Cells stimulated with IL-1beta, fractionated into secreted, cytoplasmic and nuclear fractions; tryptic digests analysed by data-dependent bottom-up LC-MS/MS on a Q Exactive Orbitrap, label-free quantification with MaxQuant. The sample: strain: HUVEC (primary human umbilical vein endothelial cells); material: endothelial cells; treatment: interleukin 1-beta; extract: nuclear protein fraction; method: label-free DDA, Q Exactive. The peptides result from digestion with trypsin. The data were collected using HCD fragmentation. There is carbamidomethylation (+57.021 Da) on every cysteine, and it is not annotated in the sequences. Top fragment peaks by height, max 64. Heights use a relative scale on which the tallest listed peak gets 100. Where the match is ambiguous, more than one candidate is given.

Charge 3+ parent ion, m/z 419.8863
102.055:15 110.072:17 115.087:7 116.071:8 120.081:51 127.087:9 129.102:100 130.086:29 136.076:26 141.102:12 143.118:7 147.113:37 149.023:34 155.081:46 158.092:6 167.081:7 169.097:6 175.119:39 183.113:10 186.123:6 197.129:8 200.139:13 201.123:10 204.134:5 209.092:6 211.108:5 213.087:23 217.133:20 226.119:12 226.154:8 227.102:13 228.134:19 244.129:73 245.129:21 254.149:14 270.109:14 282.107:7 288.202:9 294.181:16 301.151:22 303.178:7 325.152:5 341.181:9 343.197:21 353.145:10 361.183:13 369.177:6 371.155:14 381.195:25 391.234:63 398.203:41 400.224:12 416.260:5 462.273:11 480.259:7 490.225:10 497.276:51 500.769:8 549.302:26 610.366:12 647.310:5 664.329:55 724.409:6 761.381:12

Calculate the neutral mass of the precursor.
The neutral mass is 1256.637 Da, from (m/z − 1.00728) × 3.

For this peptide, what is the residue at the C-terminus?
Lysine, K.

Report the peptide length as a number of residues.
12 residues in total.

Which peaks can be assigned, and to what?
imm(F) 120.081
int PG-CO 127.087
y1-H2O 129.102
y1-NH3 130.086
int AP-CO 141.102
y1 147.113
int PG 155.081
int AP 169.097
int VP 197.129
int DP 213.087
int PF-CO 217.133
b2-H2O 226.119
b2-NH3 227.102
b2 244.129
int PF 245.129
int PGV 254.149
int DPG 270.109
y2 294.181
b3 341.181
int DPGV 369.177
int PN[Deamidated]SA 371.155
y7++ 381.195
y3 391.234
b4 398.203
y4 462.273
b5 497.276
y5 549.302
y6 664.329
y7 761.381

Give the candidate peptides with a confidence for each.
{"KDPGVPN[Deamidated]SAPFK": "99%"}